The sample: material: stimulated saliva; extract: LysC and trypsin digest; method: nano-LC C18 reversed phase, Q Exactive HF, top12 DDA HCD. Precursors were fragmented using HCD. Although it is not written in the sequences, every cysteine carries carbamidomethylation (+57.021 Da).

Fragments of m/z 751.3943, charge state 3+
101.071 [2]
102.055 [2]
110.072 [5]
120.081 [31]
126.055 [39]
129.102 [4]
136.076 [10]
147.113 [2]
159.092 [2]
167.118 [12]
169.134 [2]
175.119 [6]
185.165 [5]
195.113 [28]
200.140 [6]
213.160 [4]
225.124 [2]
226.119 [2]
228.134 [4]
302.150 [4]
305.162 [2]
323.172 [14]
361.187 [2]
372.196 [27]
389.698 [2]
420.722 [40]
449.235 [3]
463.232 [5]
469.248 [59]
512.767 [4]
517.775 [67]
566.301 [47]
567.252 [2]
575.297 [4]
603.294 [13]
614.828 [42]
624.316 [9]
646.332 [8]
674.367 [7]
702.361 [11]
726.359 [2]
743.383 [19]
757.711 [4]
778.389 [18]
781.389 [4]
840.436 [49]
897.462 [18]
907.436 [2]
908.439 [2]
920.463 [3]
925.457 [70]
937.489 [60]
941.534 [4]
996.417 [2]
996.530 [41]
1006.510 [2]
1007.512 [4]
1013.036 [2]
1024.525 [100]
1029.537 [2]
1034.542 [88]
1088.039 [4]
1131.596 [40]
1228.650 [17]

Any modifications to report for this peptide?
No, none to report.

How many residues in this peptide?
Length: 22 residues.

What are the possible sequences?
- PPQPFGPGFVPPPPPPPYGPGR (confidence 99%)

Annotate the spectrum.
101.071 = Q immonium | 120.081 = F immonium | 136.076 = Y immonium | 167.118 = a2 | 175.119 = y1 | 195.113 = b2 | 226.119 = internal PQ | 302.150 = internal PFG | 305.162 = b3-H2O | 323.172 = b3 | 372.196 = y7++ | 420.722 = y8++ | 469.248 = y9++ | 517.775 = y10++ | 566.301 = y11++ | 603.294 = internal PFGPGF | 614.828 = y12++ | 624.316 = b6 | 646.332 = y6 | 726.359 = y7-NH3 | 743.383 = y7 | 778.389 = b8 | 840.436 = y8 | 897.462 = a9 | 908.439 = b9-NH3 | 920.463 = y9-NH3 | 925.457 = b9 | 937.489 = y9 | 996.530 = a10 | 1006.510 = b10-H2O | 1024.525 = b10 | 1029.537 = y20++ | 1034.542 = y10 | 1131.596 = y11 | 1228.650 = y12

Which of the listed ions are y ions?
y1, y6, y7, y8, y9, y10, y11, y12 and y20.

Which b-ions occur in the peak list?
b2, b3, b6, b8, b9 and b10.

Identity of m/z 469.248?
The peak at m/z 469.248 is y9++: the last 9 residues (PPPPYGPGR), charge 2+.